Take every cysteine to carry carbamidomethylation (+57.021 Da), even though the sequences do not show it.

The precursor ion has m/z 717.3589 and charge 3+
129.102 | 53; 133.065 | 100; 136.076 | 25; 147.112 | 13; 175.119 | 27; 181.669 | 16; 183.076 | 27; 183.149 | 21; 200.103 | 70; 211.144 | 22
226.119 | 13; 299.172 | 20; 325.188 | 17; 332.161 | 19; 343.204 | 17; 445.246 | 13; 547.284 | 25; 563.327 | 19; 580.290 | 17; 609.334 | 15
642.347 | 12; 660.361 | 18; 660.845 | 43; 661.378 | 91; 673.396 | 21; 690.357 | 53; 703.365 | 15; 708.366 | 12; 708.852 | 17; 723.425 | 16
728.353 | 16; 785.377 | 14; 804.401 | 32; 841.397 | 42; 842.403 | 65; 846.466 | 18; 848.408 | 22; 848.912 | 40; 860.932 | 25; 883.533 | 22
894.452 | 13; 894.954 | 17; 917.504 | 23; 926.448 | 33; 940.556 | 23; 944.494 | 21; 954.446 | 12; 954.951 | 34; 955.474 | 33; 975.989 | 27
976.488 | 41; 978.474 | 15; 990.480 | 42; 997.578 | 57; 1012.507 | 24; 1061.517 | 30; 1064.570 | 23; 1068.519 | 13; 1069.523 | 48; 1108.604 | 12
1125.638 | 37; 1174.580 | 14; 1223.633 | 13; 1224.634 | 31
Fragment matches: y(1) +K (147.112), y(5) (547.284), y(6) +I (660.361), y(9) +GNM[Oxidation] (978.474), y(12)^2 +KLT (660.845), y(16)^2 (860.932), y(17)^2 +M (926.448), y(18)^2 +V (975.989), b(2) +AQ (200.103), b(3) +V (299.172), y(1)-18 (129.102), y(6)-18 (642.347), y(10)-18 (1061.517), y(11)-18 (1174.580), y(17)-64^2 (894.452), b(2)-17 (183.076), y(17)-64^2 M+1 (894.954), y(18)^2 M+1 (976.488)
Matches:
- AQVMGDLDKLTGNM[Oxidation]ISNQAK	strong
Precursor error: +1.9 ppm; Matched intensity: 28%; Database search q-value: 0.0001; Protein match: ESX-1 secretion-associated protein EspE (espE, P9WJD3); Protein positions: 75-94; Observed mass: 2149.055 Da
Another precursor seems to contribute: IPVQGGPIGGIAISR, charge 2, m/z 717.93; its peaks: y(1) (175.119), b(2) (211.144), y(7) (673.396), y(9) (883.533), y(10) (940.556), y(11) (997.578), y(12) (1125.638)

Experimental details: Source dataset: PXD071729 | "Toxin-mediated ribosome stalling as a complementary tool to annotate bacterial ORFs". The specimen is from Mycobacterium tuberculosis H37Rv. Proteins were proteolysed with trypsin. The measurements were made on Orbitrap Eclipse.